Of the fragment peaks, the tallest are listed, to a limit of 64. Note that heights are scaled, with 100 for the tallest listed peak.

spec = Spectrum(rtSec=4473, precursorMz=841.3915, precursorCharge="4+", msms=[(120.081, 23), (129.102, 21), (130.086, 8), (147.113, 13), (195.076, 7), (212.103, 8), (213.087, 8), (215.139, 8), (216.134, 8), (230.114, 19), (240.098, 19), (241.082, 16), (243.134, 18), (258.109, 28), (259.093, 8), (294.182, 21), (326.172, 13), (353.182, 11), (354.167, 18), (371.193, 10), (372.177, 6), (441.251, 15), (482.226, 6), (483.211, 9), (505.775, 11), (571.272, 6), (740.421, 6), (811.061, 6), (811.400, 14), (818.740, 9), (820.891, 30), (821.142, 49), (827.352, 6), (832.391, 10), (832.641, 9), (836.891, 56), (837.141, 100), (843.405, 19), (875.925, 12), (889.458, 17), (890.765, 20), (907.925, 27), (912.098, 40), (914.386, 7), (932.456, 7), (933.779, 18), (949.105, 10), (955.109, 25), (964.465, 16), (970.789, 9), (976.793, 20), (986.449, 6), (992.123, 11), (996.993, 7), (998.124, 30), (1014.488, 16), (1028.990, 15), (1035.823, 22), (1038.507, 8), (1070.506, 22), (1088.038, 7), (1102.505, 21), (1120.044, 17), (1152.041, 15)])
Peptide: QEIEESESKVM[Oxidation]EIEGQM[Oxidation]EVDRNEGLFFK
Estimated confidence: very strong
Modified residues: oxidation on M11 and oxidation on M17
Monoisotopic mass: 3361.5330 Da
Explained intensity: 71%
Bonds covered: 15 of 27
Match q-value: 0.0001
Protein match: Transmembrane protein (KIW84_076746, A0A9D4VZ21)
Protein positions: 146-173
Protein's organism: Pisum sativum
Neutral mass: 3361.537 Da
Marked peaks: 837.141 parent-NH3(4+), 836.891 parent-H2O(4+), 912.098 y23(3+), 998.124 y25(3+), 258.109 b2, 907.925 y15(2+), 955.109 y24(3+), 120.081 Imm-F, 1070.506 y18-CH4SO(2+), 1035.823 y26(3+), 129.102 y1-H2O, 1102.505 y18(2+), 294.182 y2, 240.098 b2-H2O, 843.405 y14(2+), 230.114 a2, 243.134 internal-EI, 354.167 b3-NH3, 1120.044 y19-CH4SO(2+), 241.082 b2-NH3, 964.465 y16(2+), 1152.041 y19(2+), 1028.990 y17(2+), 441.251 y3, 811.400 y14-CH4SO(2+), 147.113 y1, 875.925 y15-CH4SO(2+), 353.182 b3-H2O, 505.775 y8(2+), 371.193 b3, 483.211 b4-NH3, 130.086 y1-NH3, 215.139 internal-EI-CO, 216.134 internal-SK, 259.093 internal-EE, 996.993 y17-CH4SO(2+), 811.061 y20(3+), 571.272 b10-H2O(2+), 482.226 b4-H2O, 372.177 internal-EIE

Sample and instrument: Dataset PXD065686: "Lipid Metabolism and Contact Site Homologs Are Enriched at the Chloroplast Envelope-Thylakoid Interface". The origin of the sample is Lathyrus oleraceus. The peptides come from proteins digested with trypsin. Data were collected on Orbitrap Eclipse.